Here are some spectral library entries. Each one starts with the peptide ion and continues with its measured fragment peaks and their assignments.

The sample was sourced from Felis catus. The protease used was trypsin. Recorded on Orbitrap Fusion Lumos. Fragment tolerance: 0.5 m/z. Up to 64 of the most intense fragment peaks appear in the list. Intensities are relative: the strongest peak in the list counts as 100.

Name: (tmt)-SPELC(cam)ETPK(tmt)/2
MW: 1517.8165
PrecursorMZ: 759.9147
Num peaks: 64
100.11 4
110.07 3
117.91 2
118.14 1
120.08 2
123.91 2
139.24 2
152.40 2
169.02 2
173.15 4
175.12 3
178.24 3
178.83 2
188.16 2
190.46 2
192.77 2
208.49 2
210.12 2
214.77 2
230.17 44
231.17 3
248.18 3
315.26 13
325.85 2
343.25 19 y4-H2O++
376.28 13 y1
379.21 5
380.21 3
393.23 2
414.29 9 b2
433.66 2
472.32 2
473.33 100 y2
474.33 5 y2 13C
488.09 2
503.28 3
515.33 3 a3
536.31 3
543.33 18 b3
573.96 2
588.35 5
604.33 3
609.30 3
656.42 8 b4
675.42 5
727.87 5
750.92 3 p-H2O++
802.45 9
816.45 3 b5
825.43 2
931.47 15
932.48 3
976.49 4 y6
1012.21 2
1046.50 60 b7
1047.50 8 b7 13C
1105.52 3 y7
1176.59 7
1271.00 2
1297.64 3
1361.70 8
1362.69 9
1363.71 6
1364.71 9
Confidence in the match: confident, 98%